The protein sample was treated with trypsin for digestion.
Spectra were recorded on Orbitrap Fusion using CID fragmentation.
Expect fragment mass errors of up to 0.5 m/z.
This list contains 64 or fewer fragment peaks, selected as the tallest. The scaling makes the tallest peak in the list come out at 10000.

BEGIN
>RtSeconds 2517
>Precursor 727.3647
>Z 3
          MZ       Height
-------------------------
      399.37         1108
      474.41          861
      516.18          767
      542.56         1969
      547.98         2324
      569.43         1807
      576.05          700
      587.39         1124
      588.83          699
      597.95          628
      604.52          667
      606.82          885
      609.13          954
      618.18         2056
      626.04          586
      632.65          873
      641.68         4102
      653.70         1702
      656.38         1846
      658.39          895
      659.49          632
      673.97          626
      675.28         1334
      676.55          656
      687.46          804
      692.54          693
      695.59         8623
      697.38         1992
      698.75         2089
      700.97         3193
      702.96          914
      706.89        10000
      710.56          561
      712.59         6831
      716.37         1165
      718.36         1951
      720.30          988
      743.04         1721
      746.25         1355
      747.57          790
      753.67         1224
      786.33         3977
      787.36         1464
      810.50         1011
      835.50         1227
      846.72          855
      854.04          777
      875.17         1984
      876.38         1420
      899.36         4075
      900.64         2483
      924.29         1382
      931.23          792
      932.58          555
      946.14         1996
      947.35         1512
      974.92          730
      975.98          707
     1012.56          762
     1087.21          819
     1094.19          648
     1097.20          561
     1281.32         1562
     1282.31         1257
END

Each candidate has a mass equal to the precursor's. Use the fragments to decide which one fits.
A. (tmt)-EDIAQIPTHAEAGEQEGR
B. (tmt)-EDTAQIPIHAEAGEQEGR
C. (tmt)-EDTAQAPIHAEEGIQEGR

A
Series b and y, matched ions: 21 for A, 14 for B and 6 for C.

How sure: near certain, 99%
Annotation: y10++ = 542.56 | y5+ = 618.18 | y12++ = 641.68 | b10++ = 653.70 | b4+ = 658.39 | y6+ = 675.28 | y7+ = 746.25 | b5+ = 786.33 | b5+ 13C = 787.36 | b14++ = 846.72 | y16++ = 854.04 | y8+ = 875.17 | b6+ = 899.36 | y9+ = 946.14 | b16++ = 974.92 | y12+ = 1281.32 | y12+ 13C = 1282.31